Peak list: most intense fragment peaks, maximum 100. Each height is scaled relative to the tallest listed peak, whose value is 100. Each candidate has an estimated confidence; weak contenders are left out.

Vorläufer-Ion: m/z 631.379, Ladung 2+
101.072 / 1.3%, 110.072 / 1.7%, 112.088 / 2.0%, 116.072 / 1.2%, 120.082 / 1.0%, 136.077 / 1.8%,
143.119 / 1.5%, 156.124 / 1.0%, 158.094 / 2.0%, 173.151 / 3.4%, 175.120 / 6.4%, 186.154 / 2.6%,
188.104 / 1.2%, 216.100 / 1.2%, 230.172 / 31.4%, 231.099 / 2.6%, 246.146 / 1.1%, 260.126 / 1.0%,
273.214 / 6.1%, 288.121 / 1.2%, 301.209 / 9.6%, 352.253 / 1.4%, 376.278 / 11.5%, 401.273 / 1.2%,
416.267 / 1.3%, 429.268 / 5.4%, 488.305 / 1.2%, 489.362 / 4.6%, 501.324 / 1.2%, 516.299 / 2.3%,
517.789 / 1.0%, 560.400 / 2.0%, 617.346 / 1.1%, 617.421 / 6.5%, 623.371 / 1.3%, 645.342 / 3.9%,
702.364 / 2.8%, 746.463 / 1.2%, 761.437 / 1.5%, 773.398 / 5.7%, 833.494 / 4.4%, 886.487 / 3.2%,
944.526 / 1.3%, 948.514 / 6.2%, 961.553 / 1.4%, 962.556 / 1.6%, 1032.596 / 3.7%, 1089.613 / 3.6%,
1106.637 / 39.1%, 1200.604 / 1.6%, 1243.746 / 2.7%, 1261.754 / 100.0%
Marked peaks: 101.072 [imm(Q)] | 230.172 [cleaved tag] | 273.214 [a1] | 301.209 [b1] | 376.278 [y1] | 401.273 [a2] | 429.268 [b2] | 488.305 [a3] | 489.362 [y2] | 516.299 [b3] | 560.400 [y3] | 617.346 [a4] | 617.421 [y4] | 645.342 [b4] | 702.364 [b5] | 746.463 [y5] | 773.398 [b6] | 833.494 [y6] | 886.487 [b7] | 944.526 [y7-17] | 961.553 [y7] | 962.556 [y7 M+1] | 1261.754 [parent]
Rank 1: [+229.1629]-AQSQ[+0.9840]GALK[+229.1629] (prob. 99%)
Monoisotopic mass: 1260.7443 Da; Matched intensity: 68%; Bonds covered: 7 of 7; Protein match: Glyceraldehyde-3-phosphate dehydrogenase (gapA, Q0K700); Position in protein: 263-270

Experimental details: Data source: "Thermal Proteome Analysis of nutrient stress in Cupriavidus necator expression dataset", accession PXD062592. The origin of the sample is Cupriavidus necator H16. Recorded for this sample: strain: H16; material: cells. Proteins were proteolysed with trypsin. Measured on Q Exactive. Note that fragments of known charge are reported as if singly charged.